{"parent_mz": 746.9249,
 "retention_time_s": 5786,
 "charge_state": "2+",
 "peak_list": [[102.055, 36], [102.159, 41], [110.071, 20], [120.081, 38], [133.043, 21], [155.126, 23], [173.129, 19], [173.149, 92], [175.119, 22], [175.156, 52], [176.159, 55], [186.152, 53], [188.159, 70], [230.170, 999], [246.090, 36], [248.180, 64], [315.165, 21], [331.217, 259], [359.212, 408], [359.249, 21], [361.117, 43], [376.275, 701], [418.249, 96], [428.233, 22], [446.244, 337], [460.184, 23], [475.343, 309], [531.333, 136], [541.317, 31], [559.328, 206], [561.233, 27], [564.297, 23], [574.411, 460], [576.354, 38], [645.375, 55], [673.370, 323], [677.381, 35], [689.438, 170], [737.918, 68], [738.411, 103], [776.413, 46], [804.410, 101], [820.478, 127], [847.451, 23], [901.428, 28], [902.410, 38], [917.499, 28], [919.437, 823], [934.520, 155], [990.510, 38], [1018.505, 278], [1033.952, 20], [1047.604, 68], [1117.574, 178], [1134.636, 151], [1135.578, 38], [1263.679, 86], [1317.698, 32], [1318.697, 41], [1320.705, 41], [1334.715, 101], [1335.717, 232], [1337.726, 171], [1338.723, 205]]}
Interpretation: (tmt)-ESLNMDVVK(tmt) (prob. 99%)
Mods: a TMT 6/10/11-plex tag on the N-terminus and a TMT 6/10/11-plex tag on K9; Precursor error: -1.3 ppm; Explained intensity: 80%; Species: Mus musculus; Measured neutral mass: 1491.835 Da; Residues the ladder does not order: none
Peak identities:
tag ion 230.170
b6 919.437
y1 376.275
y3 574.411
b1 359.212
b2 446.244
b4 673.370
y2 475.343
b7 1018.505
a1 331.217
b3 559.328
b8 1117.574
y4 689.438
y6 934.520
y8 1134.636
a3 531.333
y5 820.478
precursor-NH3^2+ 738.411
b5 804.410
a2 418.249
y7 1047.604
precursor-H2O^2+ 737.918
a4 645.375
a5 776.413
int(NMD) 361.117
b6-NH3 902.410
a7 990.510
int(NM) 246.090
immonium E 102.055
b3-H2O 541.317
y6-NH3 917.499
b6-H2O 901.428
int(NMDV) 460.184
b2-H2O 428.233
y1-NH3 359.249
int(SLN) 315.165

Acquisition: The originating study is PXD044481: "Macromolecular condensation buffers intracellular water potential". This one is from Mus musculus. Experimental condition: material: primary lung fibroblasts; tmt channels: control, hypoosmotic, hyperosmotic, low temperature, high temperature (duplicates) mixed in one run. Proteolytic enzyme: trypsin. For these measurements the instrument was Q Exactive and fragmentation was done by HCD.